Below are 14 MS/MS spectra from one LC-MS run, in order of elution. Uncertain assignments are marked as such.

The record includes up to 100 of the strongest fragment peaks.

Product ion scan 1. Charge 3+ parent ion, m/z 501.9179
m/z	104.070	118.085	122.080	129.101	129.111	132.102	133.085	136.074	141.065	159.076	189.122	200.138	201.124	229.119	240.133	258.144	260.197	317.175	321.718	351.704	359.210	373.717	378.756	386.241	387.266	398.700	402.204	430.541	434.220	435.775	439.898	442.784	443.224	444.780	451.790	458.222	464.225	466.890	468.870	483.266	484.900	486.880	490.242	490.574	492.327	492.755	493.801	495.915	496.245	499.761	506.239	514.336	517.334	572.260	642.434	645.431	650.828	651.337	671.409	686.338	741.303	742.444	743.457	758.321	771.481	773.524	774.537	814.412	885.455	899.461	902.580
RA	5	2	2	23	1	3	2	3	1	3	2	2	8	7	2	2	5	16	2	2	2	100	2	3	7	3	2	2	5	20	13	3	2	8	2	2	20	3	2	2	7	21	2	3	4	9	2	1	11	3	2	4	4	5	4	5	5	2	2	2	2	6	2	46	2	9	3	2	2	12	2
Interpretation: GEYRHDSRRNTL (confidence 80%)
Annotated peaks: 132.102 -> y1 | 373.717 -> y6^2+ | 499.761 -> y8^2+ | 439.898 -> y10^3+ | 506.239 -> b4 | 758.321 -> b6 | 650.828 -> y10-NH3^2+ | 741.303 -> b6-NH3 | 159.076 -> a2 | 495.915 -> precursor-H2O^3+ | 496.245 -> precursor-NH3^3+ | 572.260 -> YRHD internal | 136.074 -> Imm-Y
Likely also present: VEKKSVAKL [z=2] - 229.119 -> b2 | 260.197 -> y2 | 517.334 -> y5 | 645.431 -> y6 | 671.409 -> b6 | 742.444 -> b7 | 773.524 -> y7

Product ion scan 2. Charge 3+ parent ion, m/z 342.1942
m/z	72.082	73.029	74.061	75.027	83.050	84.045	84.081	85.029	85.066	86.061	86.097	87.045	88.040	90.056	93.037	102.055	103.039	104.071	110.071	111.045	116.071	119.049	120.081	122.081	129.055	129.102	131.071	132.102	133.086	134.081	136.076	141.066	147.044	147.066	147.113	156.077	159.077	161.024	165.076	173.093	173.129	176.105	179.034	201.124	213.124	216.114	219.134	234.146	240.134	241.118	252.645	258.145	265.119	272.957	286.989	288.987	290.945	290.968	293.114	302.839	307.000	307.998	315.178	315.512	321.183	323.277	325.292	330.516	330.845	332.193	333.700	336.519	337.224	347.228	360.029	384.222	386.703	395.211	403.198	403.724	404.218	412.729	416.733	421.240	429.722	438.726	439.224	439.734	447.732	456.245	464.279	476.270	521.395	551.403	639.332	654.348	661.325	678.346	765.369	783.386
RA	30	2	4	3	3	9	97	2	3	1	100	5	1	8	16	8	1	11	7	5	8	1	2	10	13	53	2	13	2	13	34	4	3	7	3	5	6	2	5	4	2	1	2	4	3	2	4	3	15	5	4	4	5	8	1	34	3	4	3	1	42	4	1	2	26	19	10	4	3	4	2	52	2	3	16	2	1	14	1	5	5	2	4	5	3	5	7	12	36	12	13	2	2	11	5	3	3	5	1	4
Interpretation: KEKYEKSL (confidence 99%)
Protein match: Protein kinase C and casein kinase substrate in neurons protein 2 (PACSIN2, Q9UNF0)
Annotated peaks: 132.102 -> y1 | 219.134 -> y2 | 347.228 -> y3 | 476.270 -> y4 | 639.332 -> y5 | 384.222 -> y6^2+ | 258.145 -> b2 | 678.346 -> b5 | 403.724 -> b6^2+ | 201.124 -> y2-H2O | 439.734 -> y7-H2O^2+ | 240.134 -> b2-H2O | 241.118 -> b2-NH3 | 661.325 -> b5-NH3 | 395.211 -> b6-NH3^2+ | 438.726 -> b7-NH3^2+ | 336.519 -> precursor-NH3^3+ | 84.045 -> Imm-E-H2O | 84.081 -> Imm-K-NH3 | 86.097 -> Imm-L/I | 102.055 -> Imm-E | 136.076 -> Imm-Y

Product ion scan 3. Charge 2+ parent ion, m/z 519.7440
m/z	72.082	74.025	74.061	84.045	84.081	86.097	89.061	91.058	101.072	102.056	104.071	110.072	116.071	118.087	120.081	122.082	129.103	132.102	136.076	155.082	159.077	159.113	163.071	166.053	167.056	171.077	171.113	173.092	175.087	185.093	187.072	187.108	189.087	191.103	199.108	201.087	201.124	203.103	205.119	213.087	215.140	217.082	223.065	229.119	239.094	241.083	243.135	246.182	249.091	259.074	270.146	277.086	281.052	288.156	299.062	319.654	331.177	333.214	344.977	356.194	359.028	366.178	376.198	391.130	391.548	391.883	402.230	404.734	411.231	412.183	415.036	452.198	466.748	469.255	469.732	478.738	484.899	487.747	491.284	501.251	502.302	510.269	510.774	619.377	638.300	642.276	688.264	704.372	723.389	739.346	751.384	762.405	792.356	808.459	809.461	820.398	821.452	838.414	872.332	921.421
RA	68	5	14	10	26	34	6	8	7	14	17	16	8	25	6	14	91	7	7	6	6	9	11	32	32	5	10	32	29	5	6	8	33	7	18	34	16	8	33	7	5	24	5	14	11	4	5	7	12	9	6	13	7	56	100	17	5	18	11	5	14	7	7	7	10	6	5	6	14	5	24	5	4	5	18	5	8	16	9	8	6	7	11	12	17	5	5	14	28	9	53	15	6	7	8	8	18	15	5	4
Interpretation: M[Oxidation]ENESVKSV (confidence 90%)
Protein match: Leucine zipper protein 1 (LUZP1, Q86V48)
Annotated peaks: 118.087 -> y1 | 205.119 -> y2 | 333.214 -> y3 | 762.405 -> y7 | 277.086 -> b2 | 391.130 -> b3 | 187.108 -> y2-H2O | 213.087 -> b2-CH4SO | 259.074 -> b2-H2O | 642.276 -> b6-CH4SO | 688.264 -> b6-H2O | 452.198 -> b8-H2O^2+ | 249.091 -> a2 | 487.747 -> precursor-CH4SO^2+ | 72.082 -> Imm-V | 84.045 -> Imm-E-H2O | 84.081 -> Imm-K-NH3 | 102.056 -> Imm-E

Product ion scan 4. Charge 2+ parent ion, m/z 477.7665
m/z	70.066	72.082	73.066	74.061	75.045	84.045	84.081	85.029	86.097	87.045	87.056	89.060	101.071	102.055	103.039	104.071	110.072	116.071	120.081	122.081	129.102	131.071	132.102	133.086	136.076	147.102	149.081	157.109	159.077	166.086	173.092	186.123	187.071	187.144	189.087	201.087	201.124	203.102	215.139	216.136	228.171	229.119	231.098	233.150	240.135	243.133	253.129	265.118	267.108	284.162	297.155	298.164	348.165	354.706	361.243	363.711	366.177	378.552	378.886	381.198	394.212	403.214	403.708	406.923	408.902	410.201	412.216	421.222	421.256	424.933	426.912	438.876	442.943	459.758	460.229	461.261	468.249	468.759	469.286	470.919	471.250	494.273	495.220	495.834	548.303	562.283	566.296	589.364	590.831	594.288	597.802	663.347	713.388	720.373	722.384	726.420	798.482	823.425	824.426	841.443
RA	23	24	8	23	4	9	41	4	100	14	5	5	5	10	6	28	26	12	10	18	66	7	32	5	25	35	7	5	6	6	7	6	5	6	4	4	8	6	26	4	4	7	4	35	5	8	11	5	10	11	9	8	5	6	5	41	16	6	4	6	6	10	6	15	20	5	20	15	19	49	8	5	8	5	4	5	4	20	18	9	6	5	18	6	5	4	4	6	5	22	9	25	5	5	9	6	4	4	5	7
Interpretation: LDHEVKTL (confidence 99%)
Protein match: Biogenesis of lysosome-related organelles complex 1 subunit 1 (BLOC1S1, P78537)
Annotated peaks: 132.102 -> y1 | 233.150 -> y2 | 361.243 -> y3 | 726.420 -> y6 | 363.711 -> y6^2+ | 841.443 -> y7 | 421.222 -> y7^2+ | 229.119 -> b2 | 366.177 -> b3 | 495.220 -> b4 | 594.288 -> b5 | 722.384 -> b6 | 823.425 -> b7 | 412.216 -> b7^2+ | 215.139 -> y2-H2O | 354.706 -> y6-H2O^2+ | 348.165 -> b3-H2O | 403.214 -> b7-H2O^2+ | 403.708 -> b7-NH3^2+ | 201.124 -> a2 | 566.296 -> a5 | 468.759 -> precursor-H2O^2+ | 494.273 -> HEVK internal | 72.082 -> Imm-V | 74.061 -> Imm-T | 84.045 -> Imm-E-H2O | 84.081 -> Imm-K-NH3 | 86.097 -> Imm-L/I | 102.055 -> Imm-E | 110.072 -> Imm-H

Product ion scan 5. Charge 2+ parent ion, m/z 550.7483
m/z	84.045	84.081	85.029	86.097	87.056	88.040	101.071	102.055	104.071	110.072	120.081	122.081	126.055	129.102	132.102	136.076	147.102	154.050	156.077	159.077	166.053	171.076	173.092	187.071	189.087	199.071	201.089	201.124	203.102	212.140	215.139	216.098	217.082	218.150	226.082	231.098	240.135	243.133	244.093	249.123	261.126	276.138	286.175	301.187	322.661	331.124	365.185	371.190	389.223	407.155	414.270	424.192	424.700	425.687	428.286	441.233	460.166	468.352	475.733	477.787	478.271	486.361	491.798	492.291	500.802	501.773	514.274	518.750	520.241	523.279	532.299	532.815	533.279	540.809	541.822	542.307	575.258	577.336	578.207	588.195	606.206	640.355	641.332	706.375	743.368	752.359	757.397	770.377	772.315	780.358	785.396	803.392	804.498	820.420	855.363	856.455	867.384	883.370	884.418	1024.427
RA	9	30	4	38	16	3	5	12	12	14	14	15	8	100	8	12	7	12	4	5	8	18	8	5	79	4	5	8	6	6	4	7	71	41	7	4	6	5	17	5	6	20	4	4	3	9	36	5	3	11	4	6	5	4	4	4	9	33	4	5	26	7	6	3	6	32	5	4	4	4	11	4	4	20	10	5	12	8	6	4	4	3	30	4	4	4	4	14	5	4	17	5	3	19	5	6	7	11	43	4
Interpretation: SENEYIM[Oxidation]KA (confidence 99%)
Protein match: Exportin-2 (CSE1L, P55060)
Annotated peaks: 218.150 -> y2 | 365.185 -> y3 | 478.271 -> y4 | 641.332 -> y5 | 770.377 -> y6 | 884.418 -> y7 | 217.082 -> b2 | 331.124 -> b3 | 460.166 -> b4 | 201.124 -> y2-NH3 | 301.187 -> y3-CH4SO | 414.270 -> y4-CH4SO | 577.336 -> y5-CH4SO | 706.375 -> y6-CH4SO | 752.359 -> y6-H2O | 820.420 -> y7-CH4SO | 867.384 -> y7-NH3 | 199.071 -> b2-H2O | 606.206 -> b5-NH3 | 189.087 -> a2 | 518.750 -> precursor-CH4SO^2+ | 389.223 -> IM[Oxidation]K internal | 407.155 -> NEY internal | 424.192 -> YIM[Oxidation] internal | 520.241 -> NEYI internal | 84.045 -> Imm-E-H2O | 84.081 -> Imm-K-NH3 | 86.097 -> Imm-L/I | 87.056 -> Imm-N | 102.055 -> Imm-E | 136.076 -> Imm-Y

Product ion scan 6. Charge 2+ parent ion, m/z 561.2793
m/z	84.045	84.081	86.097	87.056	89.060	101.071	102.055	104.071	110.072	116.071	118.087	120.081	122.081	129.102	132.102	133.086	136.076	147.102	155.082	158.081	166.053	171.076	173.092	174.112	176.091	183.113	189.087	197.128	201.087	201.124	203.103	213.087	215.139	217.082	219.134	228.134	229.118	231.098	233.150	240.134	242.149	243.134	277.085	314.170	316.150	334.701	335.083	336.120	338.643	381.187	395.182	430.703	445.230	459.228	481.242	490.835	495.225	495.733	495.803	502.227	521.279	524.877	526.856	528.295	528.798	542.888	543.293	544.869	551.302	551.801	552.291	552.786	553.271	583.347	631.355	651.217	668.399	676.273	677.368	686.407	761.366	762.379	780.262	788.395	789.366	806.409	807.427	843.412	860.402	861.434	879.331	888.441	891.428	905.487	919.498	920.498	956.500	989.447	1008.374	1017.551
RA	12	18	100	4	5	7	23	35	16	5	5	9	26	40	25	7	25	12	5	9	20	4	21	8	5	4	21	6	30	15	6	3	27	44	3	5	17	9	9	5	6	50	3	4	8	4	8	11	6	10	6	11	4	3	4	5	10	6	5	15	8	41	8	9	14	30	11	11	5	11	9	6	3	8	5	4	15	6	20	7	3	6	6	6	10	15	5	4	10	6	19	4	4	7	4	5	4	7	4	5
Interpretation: SEVEGVKNIM[Oxidation] (confidence 99%)
Protein match: Vesicle-associated membrane protein 8 (VAMP8, Q9BV40)
Annotated peaks: 166.053 -> y1 | 521.279 -> y4 | 677.368 -> y6 | 806.409 -> y7 | 905.487 -> y8 | 217.082 -> b2 | 316.150 -> b3 | 843.412 -> b8 | 956.500 -> b9 | 215.139 -> y2-CH4SO | 788.395 -> y7-H2O | 789.366 -> y7-NH3 | 888.441 -> y8-NH3 | 189.087 -> a2 | 84.045 -> Imm-E-H2O | 84.081 -> Imm-K-NH3 | 86.097 -> Imm-L/I | 87.056 -> Imm-N | 102.055 -> Imm-E

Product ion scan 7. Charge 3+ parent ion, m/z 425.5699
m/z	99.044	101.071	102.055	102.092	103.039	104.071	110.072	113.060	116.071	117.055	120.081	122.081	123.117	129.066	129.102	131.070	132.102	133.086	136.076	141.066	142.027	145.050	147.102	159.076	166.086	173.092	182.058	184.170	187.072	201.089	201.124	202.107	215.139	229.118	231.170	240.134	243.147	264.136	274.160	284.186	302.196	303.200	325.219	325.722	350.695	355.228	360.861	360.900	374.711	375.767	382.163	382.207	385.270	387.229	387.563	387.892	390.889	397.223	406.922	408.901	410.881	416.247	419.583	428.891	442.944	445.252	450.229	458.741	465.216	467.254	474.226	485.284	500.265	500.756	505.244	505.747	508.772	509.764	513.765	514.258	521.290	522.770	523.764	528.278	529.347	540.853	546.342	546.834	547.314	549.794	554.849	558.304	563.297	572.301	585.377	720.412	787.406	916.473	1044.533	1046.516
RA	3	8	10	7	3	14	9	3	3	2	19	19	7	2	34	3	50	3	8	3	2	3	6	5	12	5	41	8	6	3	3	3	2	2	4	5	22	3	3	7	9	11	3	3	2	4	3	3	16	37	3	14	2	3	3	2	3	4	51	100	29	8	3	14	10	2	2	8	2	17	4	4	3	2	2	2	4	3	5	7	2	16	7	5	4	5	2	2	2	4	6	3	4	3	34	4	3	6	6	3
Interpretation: KEKGLSSGEQVL (confidence 90%)
Protein match: Mannosyl-oligosaccharide glucosidase (MOGS, Q13724)
Annotated peaks: 132.102 -> y1 | 231.170 -> y2 | 916.473 -> b9 | 458.741 -> b9^2+ | 1044.533 -> b10 | 522.770 -> b10^2+ | 572.301 -> b11^2+ | 240.134 -> b2-H2O | 450.229 -> b9-NH3^2+ | 513.765 -> b10-H2O^2+ | 514.258 -> b10-NH3^2+ | 563.297 -> b11-H2O^2+ | 101.071 -> Imm-Q | 102.055 -> Imm-E

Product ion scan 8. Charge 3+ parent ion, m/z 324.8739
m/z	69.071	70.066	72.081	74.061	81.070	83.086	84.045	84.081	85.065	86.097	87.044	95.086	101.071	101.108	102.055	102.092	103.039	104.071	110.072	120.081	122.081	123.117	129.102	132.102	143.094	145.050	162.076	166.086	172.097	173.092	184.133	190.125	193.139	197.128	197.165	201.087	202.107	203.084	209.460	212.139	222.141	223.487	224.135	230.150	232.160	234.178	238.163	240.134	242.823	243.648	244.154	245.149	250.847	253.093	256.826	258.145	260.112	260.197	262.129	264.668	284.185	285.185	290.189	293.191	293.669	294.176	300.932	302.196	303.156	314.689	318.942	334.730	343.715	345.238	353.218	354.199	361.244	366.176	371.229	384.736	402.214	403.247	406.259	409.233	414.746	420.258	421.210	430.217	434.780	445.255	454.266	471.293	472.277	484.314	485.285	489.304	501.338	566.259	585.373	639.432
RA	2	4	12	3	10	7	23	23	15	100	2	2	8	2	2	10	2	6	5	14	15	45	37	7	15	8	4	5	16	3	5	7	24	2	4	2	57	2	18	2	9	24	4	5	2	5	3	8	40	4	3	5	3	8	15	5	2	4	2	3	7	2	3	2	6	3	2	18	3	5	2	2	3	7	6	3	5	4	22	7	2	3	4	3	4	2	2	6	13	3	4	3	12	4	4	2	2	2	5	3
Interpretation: KELLQTKL (confidence 99%)
Protein match: Fatty acid CoA ligase Acsl3 (ACSL3, O95573)
Annotated peaks: 132.102 -> y1 | 260.197 -> y2 | 361.244 -> y3 | 489.304 -> y4 | 258.145 -> b2 | 371.229 -> b3 | 484.314 -> b4 | 471.293 -> y4-H2O | 472.277 -> y4-NH3 | 240.134 -> b2-H2O | 353.218 -> b3-H2O | 354.199 -> b3-NH3 | 101.108 -> a1 | 230.150 -> a2 | 74.061 -> Imm-T | 84.045 -> Imm-E-H2O | 84.081 -> Imm-K-NH3 | 86.097 -> Imm-L/I | 101.071 -> Imm-Q | 102.055 -> Imm-E

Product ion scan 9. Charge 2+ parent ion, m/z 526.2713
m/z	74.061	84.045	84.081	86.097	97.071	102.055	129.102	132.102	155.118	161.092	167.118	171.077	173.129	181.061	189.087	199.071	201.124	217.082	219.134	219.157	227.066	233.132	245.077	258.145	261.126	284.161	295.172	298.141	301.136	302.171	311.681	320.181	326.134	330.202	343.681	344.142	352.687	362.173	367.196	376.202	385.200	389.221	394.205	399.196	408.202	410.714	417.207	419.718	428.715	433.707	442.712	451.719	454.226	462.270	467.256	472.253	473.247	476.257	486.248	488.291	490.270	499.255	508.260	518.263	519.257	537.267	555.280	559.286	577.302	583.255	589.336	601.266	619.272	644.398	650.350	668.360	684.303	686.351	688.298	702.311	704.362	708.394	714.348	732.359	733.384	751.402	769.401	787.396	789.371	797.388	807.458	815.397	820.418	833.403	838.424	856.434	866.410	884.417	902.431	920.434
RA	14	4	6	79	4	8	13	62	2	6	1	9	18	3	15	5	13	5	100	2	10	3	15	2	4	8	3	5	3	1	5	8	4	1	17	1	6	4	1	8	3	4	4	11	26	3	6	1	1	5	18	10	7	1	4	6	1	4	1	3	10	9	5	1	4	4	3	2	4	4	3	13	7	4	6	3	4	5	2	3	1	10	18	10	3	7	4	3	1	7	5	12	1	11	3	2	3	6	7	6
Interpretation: EDVKM[Oxidation]ITSL (confidence 99%)
Protein match: DNA replication licensing factor MCM2 (MCM2, P49736)
Annotated peaks: 132.102 -> y1 | 219.134 -> y2 | 320.181 -> y3 | 708.394 -> y6 | 807.458 -> y7 | 245.077 -> b2 | 344.142 -> b3 | 619.272 -> b5 | 732.359 -> b6 | 833.403 -> b7 | 417.207 -> b7^2+ | 920.434 -> b8 | 201.124 -> y2-H2O | 302.171 -> y3-H2O | 644.398 -> y6-CH4SO | 227.066 -> b2-H2O | 326.134 -> b3-H2O | 454.226 -> b4-H2O | 555.280 -> b5-CH4SO | 601.266 -> b5-H2O | 301.136 -> b5-H2O^2+ | 668.360 -> b6-CH4SO | 714.348 -> b6-H2O | 815.397 -> b7-H2O | 408.202 -> b7-H2O^2+ | 856.434 -> b8-CH4SO | 902.431 -> b8-H2O | 451.719 -> b8-H2O^2+ | 102.055 -> a1 | 217.082 -> a2 | 704.362 -> a6 | 161.092 -> TS-CO internal | 171.077 -> TS-H2O internal | 189.087 -> TS internal | 233.132 -> M[Oxidation]I-CO internal | 261.126 -> M[Oxidation]I internal | 362.173 -> M[Oxidation]IT internal | 389.221 -> KM[Oxidation]I internal | 488.291 -> VKM[Oxidation]I internal | 490.270 -> KM[Oxidation]IT internal | 74.061 -> Imm-T | 84.045 -> Imm-E-H2O | 84.081 -> Imm-K-NH3 | 86.097 -> Imm-L/I

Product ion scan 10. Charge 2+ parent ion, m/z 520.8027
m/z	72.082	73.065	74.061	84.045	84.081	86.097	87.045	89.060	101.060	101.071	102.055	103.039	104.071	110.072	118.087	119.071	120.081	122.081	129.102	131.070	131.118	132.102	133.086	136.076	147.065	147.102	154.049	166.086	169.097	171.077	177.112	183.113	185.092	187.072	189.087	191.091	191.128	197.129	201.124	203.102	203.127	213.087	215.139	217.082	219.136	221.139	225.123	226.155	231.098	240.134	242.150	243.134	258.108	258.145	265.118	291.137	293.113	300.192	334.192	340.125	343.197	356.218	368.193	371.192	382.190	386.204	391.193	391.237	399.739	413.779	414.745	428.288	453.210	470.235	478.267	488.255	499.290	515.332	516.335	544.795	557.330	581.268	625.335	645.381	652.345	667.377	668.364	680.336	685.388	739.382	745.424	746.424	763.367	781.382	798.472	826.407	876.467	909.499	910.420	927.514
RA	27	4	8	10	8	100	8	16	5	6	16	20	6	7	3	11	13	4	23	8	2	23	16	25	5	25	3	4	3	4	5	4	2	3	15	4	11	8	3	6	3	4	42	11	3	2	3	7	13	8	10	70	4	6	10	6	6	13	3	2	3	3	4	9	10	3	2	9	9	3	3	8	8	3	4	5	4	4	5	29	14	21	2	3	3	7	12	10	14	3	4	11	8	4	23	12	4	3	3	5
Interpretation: LEIQEKPAL (confidence 99%)
Protein match: Cleavage and polyadenylation specificity factor subunit 3 (CPSF3, Q9UKF6)
Annotated peaks: 132.102 -> y1 | 300.192 -> y3 | 428.288 -> y4 | 557.330 -> y5 | 685.388 -> y6 | 343.197 -> y6^2+ | 798.472 -> y7 | 399.739 -> y7^2+ | 927.514 -> y8 | 243.134 -> b2 | 356.218 -> b3 | 909.499 -> b8 | 667.377 -> y6-H2O | 668.364 -> y6-NH3 | 334.192 -> y6-H2O^2+ | 225.123 -> b2-H2O | 215.139 -> a2 | 368.193 -> QEK-H2O internal | 371.192 -> EIQ internal | 386.204 -> QEK internal | 499.290 -> IQEK internal | 84.045 -> Imm-E-H2O | 84.081 -> Imm-K-NH3 | 86.097 -> Imm-L/I | 101.071 -> Imm-Q | 102.055 -> Imm-E
Likely also present: SESNFSPKF [z=2] - 166.086 -> y1 | 217.082 -> b2 | 391.237 -> y3 | 478.267 -> y4 | 625.335 -> y5 | 739.382 -> y6 | 826.407 -> y7

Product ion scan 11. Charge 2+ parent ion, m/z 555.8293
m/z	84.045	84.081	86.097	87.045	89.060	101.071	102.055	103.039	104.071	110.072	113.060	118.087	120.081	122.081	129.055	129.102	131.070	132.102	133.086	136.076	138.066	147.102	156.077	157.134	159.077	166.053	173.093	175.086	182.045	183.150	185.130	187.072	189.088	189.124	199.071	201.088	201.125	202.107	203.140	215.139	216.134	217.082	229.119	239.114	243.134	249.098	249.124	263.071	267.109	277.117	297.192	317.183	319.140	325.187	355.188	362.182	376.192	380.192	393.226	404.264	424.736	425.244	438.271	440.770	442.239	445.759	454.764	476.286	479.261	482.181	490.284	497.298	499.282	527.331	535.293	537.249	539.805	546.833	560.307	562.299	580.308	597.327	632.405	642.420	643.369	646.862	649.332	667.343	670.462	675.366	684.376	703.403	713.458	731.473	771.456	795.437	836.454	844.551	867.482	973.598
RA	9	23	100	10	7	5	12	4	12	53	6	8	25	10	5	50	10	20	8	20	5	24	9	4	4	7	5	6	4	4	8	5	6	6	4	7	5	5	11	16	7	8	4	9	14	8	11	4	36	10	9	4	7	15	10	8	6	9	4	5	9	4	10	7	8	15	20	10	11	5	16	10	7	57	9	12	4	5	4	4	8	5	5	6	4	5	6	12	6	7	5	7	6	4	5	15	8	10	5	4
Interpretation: HELVTSKIAL (confidence 99%)
Annotated peaks: 132.102 -> y1 | 203.140 -> y2 | 632.405 -> y6 | 731.473 -> y7 | 844.551 -> y8 | 973.598 -> y9 | 267.109 -> b2 | 380.192 -> b3 | 479.261 -> b4 | 580.308 -> b5 | 667.343 -> b6 | 795.437 -> b7 | 454.764 -> b8^2+ | 490.284 -> b9^2+ | 185.130 -> y2-H2O | 713.458 -> y7-H2O | 249.098 -> b2-H2O | 362.182 -> b3-H2O | 562.299 -> b5-H2O | 649.332 -> b6-H2O | 445.759 -> b8-H2O^2+ | 239.114 -> a2 | 546.833 -> precursor-H2O^2+ | 317.183 -> TSK internal | 84.045 -> Imm-E-H2O | 84.081 -> Imm-K-NH3 | 86.097 -> Imm-L/I | 102.055 -> Imm-E | 110.072 -> Imm-H

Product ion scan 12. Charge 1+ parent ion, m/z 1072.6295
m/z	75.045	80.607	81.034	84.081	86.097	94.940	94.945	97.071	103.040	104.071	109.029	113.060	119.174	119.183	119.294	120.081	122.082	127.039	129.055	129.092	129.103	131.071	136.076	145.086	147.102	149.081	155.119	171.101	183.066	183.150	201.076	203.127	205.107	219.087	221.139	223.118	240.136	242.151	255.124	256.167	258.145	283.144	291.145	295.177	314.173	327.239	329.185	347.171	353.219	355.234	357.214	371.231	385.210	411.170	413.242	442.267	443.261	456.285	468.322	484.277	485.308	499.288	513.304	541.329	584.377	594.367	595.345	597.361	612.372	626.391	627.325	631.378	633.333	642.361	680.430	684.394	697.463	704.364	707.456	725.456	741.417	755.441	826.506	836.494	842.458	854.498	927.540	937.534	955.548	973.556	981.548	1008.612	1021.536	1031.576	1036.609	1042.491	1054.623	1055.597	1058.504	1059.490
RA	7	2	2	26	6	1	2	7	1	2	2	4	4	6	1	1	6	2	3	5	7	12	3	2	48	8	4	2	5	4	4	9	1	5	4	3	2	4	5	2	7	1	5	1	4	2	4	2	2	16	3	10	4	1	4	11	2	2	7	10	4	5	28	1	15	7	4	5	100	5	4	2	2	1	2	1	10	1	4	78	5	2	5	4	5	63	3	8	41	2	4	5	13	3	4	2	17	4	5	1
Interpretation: KEIAAVIETV (confidence 99%)
Protein match: COMM domain-containing protein 6 (COMMD6, Q7Z4G1)
Annotated peaks: 258.145 -> b2 | 371.231 -> b3 | 442.267 -> b4 | 513.304 -> b5 | 612.372 -> b6 | 725.456 -> b7 | 854.498 -> b8 | 955.548 -> b9 | 684.394 -> y7-H2O | 594.367 -> b6-H2O | 595.345 -> b6-NH3 | 836.494 -> b8-H2O | 937.534 -> b9-H2O | 485.308 -> a5 | 584.377 -> a6 | 697.463 -> a7 | 826.506 -> a8 | 1054.623 -> precursor-H2O | 1055.597 -> precursor-NH3 | 242.151 -> AAV internal | 256.167 -> IAA internal | 314.173 -> EIA internal | 355.234 -> IAAV internal | 385.210 -> EIAA internal | 413.242 -> AVIE internal | 84.081 -> Imm-K-NH3 | 86.097 -> Imm-L/I

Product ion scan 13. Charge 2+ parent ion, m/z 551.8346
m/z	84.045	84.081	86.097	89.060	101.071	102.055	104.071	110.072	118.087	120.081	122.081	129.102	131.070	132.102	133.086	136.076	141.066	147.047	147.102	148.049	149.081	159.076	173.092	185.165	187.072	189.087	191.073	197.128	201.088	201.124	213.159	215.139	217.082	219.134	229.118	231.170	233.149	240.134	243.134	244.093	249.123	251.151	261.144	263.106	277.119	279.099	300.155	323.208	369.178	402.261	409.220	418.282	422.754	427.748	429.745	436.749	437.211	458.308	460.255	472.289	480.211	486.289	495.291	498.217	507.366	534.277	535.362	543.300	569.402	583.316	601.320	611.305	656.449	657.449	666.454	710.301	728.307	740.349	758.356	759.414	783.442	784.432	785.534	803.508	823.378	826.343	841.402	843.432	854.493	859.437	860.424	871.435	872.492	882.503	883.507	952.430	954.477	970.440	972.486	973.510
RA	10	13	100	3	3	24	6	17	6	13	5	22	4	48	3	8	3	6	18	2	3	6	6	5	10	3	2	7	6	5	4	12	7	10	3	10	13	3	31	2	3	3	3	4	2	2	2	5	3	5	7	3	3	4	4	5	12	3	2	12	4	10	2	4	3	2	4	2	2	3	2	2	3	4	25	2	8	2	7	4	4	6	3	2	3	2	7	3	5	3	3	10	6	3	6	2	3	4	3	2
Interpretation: GEIHPPKLVL (confidence 99%)
Protein match: Zinc finger protein 148 (ZNF148, Q9UQR1)
Annotated peaks: 132.102 -> y1 | 231.170 -> y2 | 569.402 -> y5 | 666.454 -> y6 | 803.508 -> y7 | 402.261 -> y7^2+ | 187.072 -> b2 | 300.155 -> b3 | 437.211 -> b4 | 759.414 -> b7 | 872.492 -> b8 | 436.749 -> b8^2+ | 486.289 -> b9^2+ | 213.159 -> y2-H2O | 854.493 -> b8-H2O | 427.748 -> b8-H2O^2+ | 159.076 -> a2 | 409.220 -> a4 | 323.208 -> PPK internal | 535.362 -> PPKLV internal | 84.045 -> Imm-E-H2O | 84.081 -> Imm-K-NH3 | 86.097 -> Imm-L/I | 102.055 -> Imm-E | 110.072 -> Imm-H

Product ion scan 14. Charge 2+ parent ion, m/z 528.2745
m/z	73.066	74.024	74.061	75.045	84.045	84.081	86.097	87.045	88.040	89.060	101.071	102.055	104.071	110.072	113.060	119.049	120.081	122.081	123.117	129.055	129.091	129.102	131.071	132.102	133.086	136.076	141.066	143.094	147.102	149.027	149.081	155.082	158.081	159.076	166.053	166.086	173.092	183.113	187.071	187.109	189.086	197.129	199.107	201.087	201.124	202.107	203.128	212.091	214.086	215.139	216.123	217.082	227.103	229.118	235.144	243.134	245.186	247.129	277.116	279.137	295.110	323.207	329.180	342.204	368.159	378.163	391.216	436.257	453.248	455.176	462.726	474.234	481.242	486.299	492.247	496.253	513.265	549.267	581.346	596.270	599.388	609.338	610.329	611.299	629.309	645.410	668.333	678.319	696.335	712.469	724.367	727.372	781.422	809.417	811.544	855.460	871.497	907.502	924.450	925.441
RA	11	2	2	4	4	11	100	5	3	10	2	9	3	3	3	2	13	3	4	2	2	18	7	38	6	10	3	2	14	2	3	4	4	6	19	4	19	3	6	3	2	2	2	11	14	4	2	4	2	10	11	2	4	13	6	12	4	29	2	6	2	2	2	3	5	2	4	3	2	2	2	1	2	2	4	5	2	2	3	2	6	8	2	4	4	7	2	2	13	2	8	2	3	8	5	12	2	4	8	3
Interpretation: AEKYGFIDL (confidence 99%)
Protein match: Dipeptidyl peptidase 9 (DPP9, Q86TI2)
Annotated peaks: 132.102 -> y1 | 247.129 -> y2 | 727.372 -> y6 | 855.460 -> y7 | 201.087 -> b2 | 329.180 -> b3 | 492.247 -> b4 | 549.267 -> b5 | 696.335 -> b6 | 809.417 -> b7 | 924.450 -> b8 | 462.726 -> b8^2+ | 229.118 -> y2-H2O | 342.204 -> y3-H2O | 474.234 -> b4-H2O | 678.319 -> b6-H2O | 173.092 -> a2 | 781.422 -> a7 | 368.159 -> YGF internal | 481.242 -> YGFI internal | 496.253 -> KYGF internal | 84.045 -> Imm-E-H2O | 84.081 -> Imm-K-NH3 | 86.097 -> Imm-L/I | 88.040 -> Imm-D | 102.055 -> Imm-E | 120.081 -> Imm-F | 136.076 -> Imm-Y

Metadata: The sample was obtained from Homo sapiens. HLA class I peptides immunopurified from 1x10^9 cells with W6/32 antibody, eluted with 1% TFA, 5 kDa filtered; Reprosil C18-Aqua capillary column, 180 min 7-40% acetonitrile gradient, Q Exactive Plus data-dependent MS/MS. The sample: strain: HMy2.C1R transfected with HLA-B*40:02; material: B lymphoblastoid cells; extract: HLA class I-bound peptides (W6/32 immunoaffinity, acid elution). Take into account that no protease digestion was applied to these peptides. The fragmentation method was HCD.